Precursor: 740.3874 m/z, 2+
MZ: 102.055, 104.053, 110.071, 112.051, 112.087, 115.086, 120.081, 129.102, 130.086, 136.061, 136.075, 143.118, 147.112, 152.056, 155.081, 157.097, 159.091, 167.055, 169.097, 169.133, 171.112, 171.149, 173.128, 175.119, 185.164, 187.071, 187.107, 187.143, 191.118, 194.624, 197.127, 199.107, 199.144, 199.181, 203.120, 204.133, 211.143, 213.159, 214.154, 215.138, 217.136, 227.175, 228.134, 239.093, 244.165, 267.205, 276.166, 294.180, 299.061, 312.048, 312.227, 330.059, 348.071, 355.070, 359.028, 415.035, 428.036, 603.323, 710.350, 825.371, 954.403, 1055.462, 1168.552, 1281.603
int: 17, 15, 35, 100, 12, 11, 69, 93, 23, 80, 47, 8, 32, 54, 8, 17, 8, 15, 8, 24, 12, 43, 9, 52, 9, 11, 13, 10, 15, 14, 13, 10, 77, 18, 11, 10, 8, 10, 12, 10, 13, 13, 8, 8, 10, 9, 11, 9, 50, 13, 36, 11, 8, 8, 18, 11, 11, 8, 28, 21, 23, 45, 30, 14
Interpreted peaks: [(199.144, "b2"), (175.119, "y1"), (136.075, "imm(Y)"), (1055.462, "y9"), (171.149, "a2"), (312.227, "b3"), (1168.552, "y10"), (710.350, "y6"), (954.403, "y8"), (825.371, "y7"), (102.055, "imm(E)"), (112.087, "imm(R-NH3)")]
Putative IDs:
- VVILTEDGSYVER (high, 99%)
Mods: none
Chemical formula: C65H106N16O23
Theoretical neutral mass: 1478.7617 Da
Matched intensity: 30%
Cleavages seen: 7 of 12

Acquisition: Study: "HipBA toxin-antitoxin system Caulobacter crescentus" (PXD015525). Sample origin: Caulobacter vibrioides NA1000. The proteins had been digested by trypsin. Which instrument and fragmentation? Q Exactive and HCD.